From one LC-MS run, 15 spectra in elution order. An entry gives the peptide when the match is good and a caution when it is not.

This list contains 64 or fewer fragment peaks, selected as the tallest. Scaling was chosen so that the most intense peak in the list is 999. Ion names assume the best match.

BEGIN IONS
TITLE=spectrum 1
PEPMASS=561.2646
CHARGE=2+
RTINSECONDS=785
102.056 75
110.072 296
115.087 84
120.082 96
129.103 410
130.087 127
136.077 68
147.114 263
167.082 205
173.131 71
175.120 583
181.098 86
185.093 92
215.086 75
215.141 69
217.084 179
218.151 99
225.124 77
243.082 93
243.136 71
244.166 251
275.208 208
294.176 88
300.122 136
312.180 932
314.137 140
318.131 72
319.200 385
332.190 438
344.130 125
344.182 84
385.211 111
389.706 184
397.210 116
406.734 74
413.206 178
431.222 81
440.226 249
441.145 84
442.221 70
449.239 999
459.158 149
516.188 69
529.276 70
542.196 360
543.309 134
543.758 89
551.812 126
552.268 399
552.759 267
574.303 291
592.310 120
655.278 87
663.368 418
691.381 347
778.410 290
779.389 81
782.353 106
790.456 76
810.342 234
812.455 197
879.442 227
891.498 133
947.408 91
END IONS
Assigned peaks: 175.120 y1, 312.180 y2, 449.239 y3, 663.368 y5, 332.190 y5++, 778.410 y6, 389.706 y6++, 879.442 y7, 440.226 y7++, 243.082 b2, 344.130 b3, 459.158 b4, 810.342 b7, 947.408 b8, 431.222 y7-H2O++, 441.145 b4-H2O, 542.196 b5-H2O, 655.278 b6-H2O, 215.086 a2, 782.353 a7, 552.268 precursor-H2O++, 552.759 precursor-NH3++, 215.141 TL internal, 217.084 TD internal, 300.122 TDT-H2O internal, 318.131 TDT internal, 110.072 Imm-H
ID: [-17.0265]-QMTDTLHHR, 99%
Elemental formula: C46H72N16O15S; Order taken from the database: Q1-M2, T5-L6

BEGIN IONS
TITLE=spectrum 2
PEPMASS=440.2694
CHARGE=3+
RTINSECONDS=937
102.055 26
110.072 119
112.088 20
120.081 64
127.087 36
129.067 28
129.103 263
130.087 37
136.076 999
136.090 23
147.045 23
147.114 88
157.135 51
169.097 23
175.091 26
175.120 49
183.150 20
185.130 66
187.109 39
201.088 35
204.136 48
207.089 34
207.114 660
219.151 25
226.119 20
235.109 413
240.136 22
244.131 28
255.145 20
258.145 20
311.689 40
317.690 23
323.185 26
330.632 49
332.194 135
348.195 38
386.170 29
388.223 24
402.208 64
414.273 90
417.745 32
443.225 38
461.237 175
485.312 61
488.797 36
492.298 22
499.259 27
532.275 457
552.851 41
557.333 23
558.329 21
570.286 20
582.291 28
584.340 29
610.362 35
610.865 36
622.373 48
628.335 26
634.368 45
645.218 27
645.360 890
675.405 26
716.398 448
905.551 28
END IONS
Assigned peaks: 147.114 y1, 204.136 y2, 414.273 y4, 485.312 y5, 622.373 y6, 311.689 y6++, 905.551 y9, 488.797 y10++, 552.851 y11++, 610.362 y12++, 584.340 b6, 417.745 b8++, 558.329 b11++, 129.103 y1-H2O, 130.087 y1-NH3, 187.109 a2, 110.072 Imm-H, 610.865 y12++ isotope
ID: VDKAGIIHAPIGK, 90%
Elemental formula: C60H103N17O16; Order taken from the database: G5-I6, P10-I11

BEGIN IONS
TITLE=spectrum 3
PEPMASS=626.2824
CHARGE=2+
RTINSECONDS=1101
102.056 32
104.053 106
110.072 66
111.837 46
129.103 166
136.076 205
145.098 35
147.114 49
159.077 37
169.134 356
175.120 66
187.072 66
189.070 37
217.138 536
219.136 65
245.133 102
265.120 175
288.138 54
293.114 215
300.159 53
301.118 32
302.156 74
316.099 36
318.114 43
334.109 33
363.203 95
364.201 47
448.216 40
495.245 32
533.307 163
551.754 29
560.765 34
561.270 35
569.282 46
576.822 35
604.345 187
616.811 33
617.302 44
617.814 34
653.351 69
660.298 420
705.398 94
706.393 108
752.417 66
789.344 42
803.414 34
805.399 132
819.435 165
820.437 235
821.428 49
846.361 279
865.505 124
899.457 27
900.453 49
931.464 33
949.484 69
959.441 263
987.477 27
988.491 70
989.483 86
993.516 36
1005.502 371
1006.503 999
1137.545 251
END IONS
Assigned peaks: 175.120 y1, 448.216 y4, 660.298 y6, 789.344 y7, 846.361 y8, 959.441 y9, 293.114 b2, 265.120 a2, 300.159 ELG internal, 102.056 Imm-E, 136.076 Imm-Y
ID: YELGEPDESGR, 99%
Elemental formula: C52H78N14O22; Order taken from the database: Y1-E2, P6-D7, E8-G10
Probable co-eluting peptide: VGMVLVHNGVAR/2 at m/z 626.36, with 288.138 b3, 653.351 y6, 752.417 y7, 865.505 y8

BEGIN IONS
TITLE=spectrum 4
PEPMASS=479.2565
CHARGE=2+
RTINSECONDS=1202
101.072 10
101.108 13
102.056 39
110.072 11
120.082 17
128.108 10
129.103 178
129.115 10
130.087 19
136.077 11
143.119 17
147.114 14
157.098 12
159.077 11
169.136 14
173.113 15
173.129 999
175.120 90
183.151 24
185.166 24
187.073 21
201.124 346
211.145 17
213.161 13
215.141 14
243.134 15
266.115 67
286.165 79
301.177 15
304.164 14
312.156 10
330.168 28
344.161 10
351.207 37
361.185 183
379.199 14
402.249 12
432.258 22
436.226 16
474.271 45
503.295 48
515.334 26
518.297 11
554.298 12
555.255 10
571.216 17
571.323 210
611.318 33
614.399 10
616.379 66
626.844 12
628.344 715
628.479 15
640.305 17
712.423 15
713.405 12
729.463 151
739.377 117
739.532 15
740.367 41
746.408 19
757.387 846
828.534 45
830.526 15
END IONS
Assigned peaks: 175.120 y1, 304.164 y2, 361.185 y3, 474.271 y4, 571.323 y5, 286.165 y5++, 628.344 y6, 757.387 y7, 379.199 y7++, 201.124 b2, 330.168 b3, 344.161 y3-NH3, 554.298 y5-NH3, 611.318 y6-NH3, 739.377 y7-H2O, 740.367 y7-NH3, 312.156 b3-H2O, 173.129 a2, 159.077 EG-CO internal, 183.151 PL-CO internal, 187.073 EG internal, 211.145 PL internal, 215.141 LE-CO internal, 243.134 LE internal, 102.056 Imm-E, 129.115 Imm-R
ID: SLEGPLGER, 99%
Elemental formula: C40H68N12O15; Order taken from the database: S1-L2
Probable co-eluting peptide: KVLLAGLSR/2 at m/z 478.82, with 432.258 y4, 503.295 y5, 616.379 y6, 729.463 y7, 828.534 y8

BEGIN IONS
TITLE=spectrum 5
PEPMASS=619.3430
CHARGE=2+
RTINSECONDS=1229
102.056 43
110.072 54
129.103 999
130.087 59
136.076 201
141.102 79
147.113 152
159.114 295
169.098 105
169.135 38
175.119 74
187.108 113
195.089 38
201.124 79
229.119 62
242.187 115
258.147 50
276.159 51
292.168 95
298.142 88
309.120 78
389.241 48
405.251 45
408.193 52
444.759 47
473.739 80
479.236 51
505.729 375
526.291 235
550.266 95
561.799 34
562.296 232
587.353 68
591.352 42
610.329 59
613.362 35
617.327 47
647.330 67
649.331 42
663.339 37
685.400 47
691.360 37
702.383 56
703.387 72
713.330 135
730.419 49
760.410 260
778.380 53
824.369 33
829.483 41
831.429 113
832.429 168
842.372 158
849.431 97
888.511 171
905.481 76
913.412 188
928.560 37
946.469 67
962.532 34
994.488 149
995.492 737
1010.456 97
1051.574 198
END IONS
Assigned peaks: 147.113 y1, 276.159 y2, 389.241 y3, 647.330 y5, 760.410 y6, 888.511 y7, 444.759 y7++, 1051.574 y8, 526.291 y8++, 187.108 b2, 591.352 b5, 849.431 b7, 962.532 b8, 129.103 y1-H2O, 130.087 y1-NH3, 258.147 y2-H2O, 169.098 b2-H2O, 702.383 b6-H2O, 831.429 b7-H2O, 832.429 b7-NH3, 159.114 a2, 610.329 precursor-H2O++, 405.251 YKL internal, 102.056 Imm-E, 136.076 Imm-Y
ID: SVYKLEEIEK, 99%
Elemental formula: C56H92N12O19; Order taken from the database: S1-V2
Probable co-eluting peptide: IDPAEYAAM[+15.9949]GGK/2 at m/z 619.79, with 229.119 b2, 408.193 y4, 550.266 y6, 713.330 y7, 842.372 y8, 913.412 y9

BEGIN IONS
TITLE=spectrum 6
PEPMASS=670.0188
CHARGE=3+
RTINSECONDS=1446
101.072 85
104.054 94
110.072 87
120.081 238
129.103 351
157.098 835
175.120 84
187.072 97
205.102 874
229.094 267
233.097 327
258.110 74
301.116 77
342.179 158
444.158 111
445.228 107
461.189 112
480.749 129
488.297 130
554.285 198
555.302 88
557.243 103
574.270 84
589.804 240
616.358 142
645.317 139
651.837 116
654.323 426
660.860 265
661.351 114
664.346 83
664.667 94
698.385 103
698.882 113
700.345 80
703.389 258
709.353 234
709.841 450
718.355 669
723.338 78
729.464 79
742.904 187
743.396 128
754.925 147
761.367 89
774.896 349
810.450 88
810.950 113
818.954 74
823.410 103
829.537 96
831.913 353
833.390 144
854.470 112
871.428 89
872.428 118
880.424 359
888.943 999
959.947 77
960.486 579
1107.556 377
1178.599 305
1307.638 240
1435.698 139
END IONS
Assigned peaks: 175.120 y1, 555.302 y5, 833.390 y7, 698.385 y12++, 754.925 y13++, 818.954 y14++, 854.470 y15++, 187.072 b2, 301.116 b3, 810.450 y14-NH3++, 960.486 y17-NH3++, 660.860 b12-H2O++, 661.351 b12-NH3++, 664.346 precursor-NH3+++, 101.072 Imm-Q, 110.072 Imm-H, 698.882 y12++ isotope, 810.950 y14-NH3++ isotope
ID: ADNAQLAHLLKYDSVHGR, 98%
Elemental formula: C87H138N28O27; Order taken from the database: A1-D2, A7-K11, Y12-D13, S14-G17
Probable co-eluting peptide: TMNNLQEAFAGESQANRK/3 at m/z 670.32, with 233.097 b2, 488.297 y4, 574.270 b5, 616.358 y5, 703.389 y6, 1107.556 y10, 1178.599 y11, 1307.638 y12, 1435.698 y13

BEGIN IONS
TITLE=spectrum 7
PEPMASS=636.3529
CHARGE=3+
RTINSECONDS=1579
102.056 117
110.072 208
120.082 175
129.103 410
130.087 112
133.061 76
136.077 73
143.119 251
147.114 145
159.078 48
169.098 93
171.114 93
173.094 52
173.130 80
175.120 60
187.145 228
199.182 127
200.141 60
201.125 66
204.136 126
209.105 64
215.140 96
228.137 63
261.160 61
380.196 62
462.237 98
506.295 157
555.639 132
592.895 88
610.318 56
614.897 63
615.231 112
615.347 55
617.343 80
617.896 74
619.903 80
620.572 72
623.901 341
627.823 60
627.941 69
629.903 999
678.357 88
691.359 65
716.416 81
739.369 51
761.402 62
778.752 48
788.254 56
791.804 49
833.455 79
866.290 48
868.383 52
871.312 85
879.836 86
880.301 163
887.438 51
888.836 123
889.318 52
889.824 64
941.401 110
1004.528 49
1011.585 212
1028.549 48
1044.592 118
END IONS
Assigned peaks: 147.114 y1, 204.136 y2, 1011.585 y9, 506.295 y9++, 615.347 y11++, 380.196 b3, 678.357 b6, 129.103 y1-H2O, 130.087 y1-NH3, 215.140 a2, 102.056 Imm-E, 110.072 Imm-H, 120.082 Imm-F
ID: IEHANIFAPMNRPVLGK, 90%
Elemental formula: C86H139N25O22S; Order taken from the database: I1-H3, A4-I6, F7-A8, P9-L15

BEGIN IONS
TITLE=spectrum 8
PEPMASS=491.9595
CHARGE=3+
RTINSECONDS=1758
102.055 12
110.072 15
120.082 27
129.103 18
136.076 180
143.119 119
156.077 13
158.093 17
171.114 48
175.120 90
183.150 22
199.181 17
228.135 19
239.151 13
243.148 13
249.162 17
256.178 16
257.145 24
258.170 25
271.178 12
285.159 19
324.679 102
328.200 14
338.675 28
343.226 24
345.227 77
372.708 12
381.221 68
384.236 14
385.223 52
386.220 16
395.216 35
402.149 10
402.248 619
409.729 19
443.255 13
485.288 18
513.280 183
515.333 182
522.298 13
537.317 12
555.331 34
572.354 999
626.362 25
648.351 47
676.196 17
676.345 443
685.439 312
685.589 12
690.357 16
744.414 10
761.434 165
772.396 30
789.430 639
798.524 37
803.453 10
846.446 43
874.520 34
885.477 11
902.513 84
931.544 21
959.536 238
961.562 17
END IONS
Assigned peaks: 175.120 y1, 345.227 y3, 402.248 y4, 515.333 y5, 258.170 y5++, 572.354 y6, 685.439 y7, 343.226 y7++, 798.524 y8, 256.178 b2, 384.236 b3, 513.280 b4, 257.145 b4++, 676.345 b5, 338.675 b5++, 789.430 b6, 395.216 b6++, 902.513 b7, 959.536 b8, 158.093 y1-NH3, 271.178 y2-NH3, 328.200 y3-NH3, 385.223 y4-NH3, 555.331 y6-NH3, 239.151 b2-NH3, 772.396 b6-NH3, 485.288 a4, 648.351 a5, 761.434 a6, 874.520 a7, 931.544 a8, 143.119 LG-CO internal, 171.114 LG internal, 228.135 GIG internal, 285.159 GIGG internal, 102.055 Imm-E, 136.076 Imm-Y
ID: VRQEYLLGIGGIR, 99%
Elemental formula: C66H112N20O18; Order taken from the database: V1-R2, G11-I12

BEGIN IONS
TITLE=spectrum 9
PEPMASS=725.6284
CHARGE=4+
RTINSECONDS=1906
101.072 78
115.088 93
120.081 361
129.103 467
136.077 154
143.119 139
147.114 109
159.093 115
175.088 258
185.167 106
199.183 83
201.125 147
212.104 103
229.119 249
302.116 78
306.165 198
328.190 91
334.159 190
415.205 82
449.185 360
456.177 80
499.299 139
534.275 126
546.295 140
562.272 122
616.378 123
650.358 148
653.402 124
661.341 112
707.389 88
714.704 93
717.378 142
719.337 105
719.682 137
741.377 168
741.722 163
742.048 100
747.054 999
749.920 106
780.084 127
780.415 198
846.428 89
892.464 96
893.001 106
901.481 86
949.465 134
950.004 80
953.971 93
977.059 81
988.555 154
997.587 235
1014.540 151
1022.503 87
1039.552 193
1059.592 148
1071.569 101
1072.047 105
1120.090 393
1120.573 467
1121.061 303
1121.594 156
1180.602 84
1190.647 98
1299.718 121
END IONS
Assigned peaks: 147.114 y1, 546.295 y6, 846.428 y9, 1299.718 y13, 650.358 y13++, 749.920 y15++, 950.004 y18++, 1014.540 y19++, 1071.569 y20++, 714.704 y20+++, 1120.090 y21++, 747.054 y21+++, 780.084 y22+++, 334.159 b2, 449.185 b3, 562.272 b4, 661.341 b5, 129.103 y1-H2O, 415.205 y9-NH3++, 306.165 a2, 534.275 a4, 328.190 DLV internal, 456.177 PNED internal, 120.081 Imm-F, 159.093 Imm-W, 780.415 y22+++ isotope
ID: FWDLVPNEDWVAKPVEKDGKPASGSK, 90%
Elemental formula: C133H199N33O40; Order taken from the database: F1-W2, D9-V11, A12-K13, P14-K17, D18-K20, P21-S25

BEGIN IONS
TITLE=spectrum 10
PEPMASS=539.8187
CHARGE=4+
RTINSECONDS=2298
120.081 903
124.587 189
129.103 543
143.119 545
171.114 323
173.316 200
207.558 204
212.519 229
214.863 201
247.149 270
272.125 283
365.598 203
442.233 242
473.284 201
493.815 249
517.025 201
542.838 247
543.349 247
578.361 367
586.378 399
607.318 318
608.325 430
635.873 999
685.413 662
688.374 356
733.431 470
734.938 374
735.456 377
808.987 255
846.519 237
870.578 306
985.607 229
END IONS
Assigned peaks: 870.578 y8, 985.607 y9, 542.838 y10++, 578.361 y11++, 635.873 y12++, 685.413 y13++, 734.938 y14++, 171.114 b2, 442.233 b5, 688.374 b7, 129.103 y1-H2O, 143.119 a2, 272.125 VDG internal, 120.081 Imm-F
ID: AVDGVVFVVDAVDGVKPLTKK, 90%
Elemental formula: C99H166N24O29; Order taken from the database: A1-V2, D3-V5, V6-F7, G14-K21

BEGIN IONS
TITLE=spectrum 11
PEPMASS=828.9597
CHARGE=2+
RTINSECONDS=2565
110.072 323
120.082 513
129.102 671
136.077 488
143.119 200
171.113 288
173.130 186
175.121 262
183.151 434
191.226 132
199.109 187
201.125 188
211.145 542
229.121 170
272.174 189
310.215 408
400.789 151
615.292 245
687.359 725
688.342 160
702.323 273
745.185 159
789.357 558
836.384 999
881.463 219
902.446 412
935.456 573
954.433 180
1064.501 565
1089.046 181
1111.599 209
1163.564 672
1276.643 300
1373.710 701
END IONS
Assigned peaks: 836.384 y8, 935.456 y9, 1064.501 y10, 1163.564 y11, 1276.643 y12, 1373.710 y13, 687.359 y13++, 171.113 b2, 129.102 y1-H2O, 143.119 a2, 173.130 LS-CO internal, 183.151 LP-CO internal, 201.125 LS internal, 211.145 LP internal, 229.121 VE internal, 310.215 PLV internal
ID: GLLPLVEVGGEMDLSK, 90%
Elemental formula: C73H125N17O24S; Order taken from the database: G1-L2, G9-K16

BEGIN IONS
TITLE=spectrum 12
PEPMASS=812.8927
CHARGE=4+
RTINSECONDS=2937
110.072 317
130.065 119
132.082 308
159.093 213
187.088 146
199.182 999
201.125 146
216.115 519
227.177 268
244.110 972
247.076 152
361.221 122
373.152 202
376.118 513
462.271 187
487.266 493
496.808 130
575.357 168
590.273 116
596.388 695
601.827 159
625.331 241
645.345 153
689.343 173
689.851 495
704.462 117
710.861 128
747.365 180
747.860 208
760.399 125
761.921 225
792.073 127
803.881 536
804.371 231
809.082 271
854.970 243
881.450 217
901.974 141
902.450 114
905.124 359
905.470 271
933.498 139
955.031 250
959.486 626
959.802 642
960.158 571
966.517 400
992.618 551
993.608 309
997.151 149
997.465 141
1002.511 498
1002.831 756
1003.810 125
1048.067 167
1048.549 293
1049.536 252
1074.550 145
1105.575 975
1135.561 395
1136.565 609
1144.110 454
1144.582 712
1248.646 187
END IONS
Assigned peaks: 487.266 y4, 966.517 y9, 601.827 y11++, 645.345 y12++, 710.861 y13++, 760.399 y14++, 881.450 y24+++, 905.124 y25+++, 959.486 y26+++, 244.110 b2, 373.152 b3, 216.115 a2, 110.072 Imm-H, 159.093 Imm-W
ID: GWEYAFAHPEEALDIVMSHVSAAHLPTNR, 90%
Elemental formula: C146H214N40O43S; Order taken from the database: G1-W2, F6-I15, H19-V20, S21-L25, P26-R29

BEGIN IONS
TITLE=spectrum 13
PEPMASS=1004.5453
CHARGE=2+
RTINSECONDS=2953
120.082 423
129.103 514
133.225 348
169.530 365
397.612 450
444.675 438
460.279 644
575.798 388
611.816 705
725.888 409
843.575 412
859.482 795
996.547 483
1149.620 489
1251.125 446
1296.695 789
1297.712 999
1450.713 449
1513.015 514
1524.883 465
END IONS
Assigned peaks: 460.279 y4, 1149.620 y10, 1296.695 y11, 859.482 b8, 575.798 b10++, 129.103 y1-H2O, 120.082 Imm-F
ID: KGVAENLFYQAVEVLAEK, 60%

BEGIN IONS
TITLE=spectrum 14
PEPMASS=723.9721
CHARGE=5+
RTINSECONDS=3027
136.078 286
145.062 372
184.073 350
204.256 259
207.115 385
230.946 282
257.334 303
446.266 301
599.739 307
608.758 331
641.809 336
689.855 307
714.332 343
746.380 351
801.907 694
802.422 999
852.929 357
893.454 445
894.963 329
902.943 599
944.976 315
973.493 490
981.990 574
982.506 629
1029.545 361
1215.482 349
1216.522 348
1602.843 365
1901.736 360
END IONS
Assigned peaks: 746.380 y6, 893.454 y7, 1602.843 y13, 801.907 y13++, 902.943 y15++, 981.990 y17++, 145.062 b2, 1215.482 b13, 714.332 b15++, 944.976 y16-NH3++, 973.493 y17-NH3++, 1029.545 y18-H2O++, 184.073 b3-H2O, 599.739 b13-NH3++
ID: GSGLTNMHGSTGDIVLLGTTTPQLEEIFFDVTHK, 60%

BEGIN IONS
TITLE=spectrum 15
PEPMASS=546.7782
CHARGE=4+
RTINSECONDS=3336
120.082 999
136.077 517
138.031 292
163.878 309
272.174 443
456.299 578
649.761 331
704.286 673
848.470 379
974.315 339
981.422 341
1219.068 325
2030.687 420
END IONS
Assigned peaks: 272.174 y2, 456.299 y4, 704.286 b5, 120.082 Imm-F, 136.077 Imm-Y
ID: DRMWDYLDKLMNFALPR, 60%

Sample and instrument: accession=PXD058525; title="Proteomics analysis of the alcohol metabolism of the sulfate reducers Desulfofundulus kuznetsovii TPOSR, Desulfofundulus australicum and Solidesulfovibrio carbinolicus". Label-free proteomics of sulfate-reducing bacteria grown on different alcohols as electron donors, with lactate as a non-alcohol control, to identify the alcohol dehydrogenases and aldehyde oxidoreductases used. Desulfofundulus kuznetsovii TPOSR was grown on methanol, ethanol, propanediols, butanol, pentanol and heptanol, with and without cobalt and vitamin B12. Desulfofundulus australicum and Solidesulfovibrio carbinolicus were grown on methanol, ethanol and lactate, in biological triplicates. For digestion, trypsin was used. Fragmentation: HCD; instrument: Orbitrap Exploris 480.